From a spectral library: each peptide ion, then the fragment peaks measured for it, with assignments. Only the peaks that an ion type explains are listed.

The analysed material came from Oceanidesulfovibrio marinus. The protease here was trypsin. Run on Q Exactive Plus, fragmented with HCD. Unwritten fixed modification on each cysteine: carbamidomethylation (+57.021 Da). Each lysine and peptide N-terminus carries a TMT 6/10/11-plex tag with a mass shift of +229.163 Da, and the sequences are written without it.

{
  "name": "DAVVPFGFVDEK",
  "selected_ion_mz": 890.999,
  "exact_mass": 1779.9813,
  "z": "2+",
  "peakList": {"120.081": [16, "immonium F"], "230.170": [57, "cleaved tag"], "345.196": [23, "b1"], "376.275": [47, "y1"], "388.239": [6, "a2"], "416.234": [28, "b2"], "487.306": [15, "a3"], "505.318": [41, "y2"], "515.302": [77, "b3"], "584.316": [6, "y8++"], "586.375": [8, "a4"], "614.370": [100, "b4"], "620.344": [11, "y3"], "719.414": [6, "y4"], "923.509": [7, "y6"], "1167.624": [67, "y8"], "1266.692": [12, "y9"], "1276.675": [6, "b10"]}
}
Estimated confidence: 99%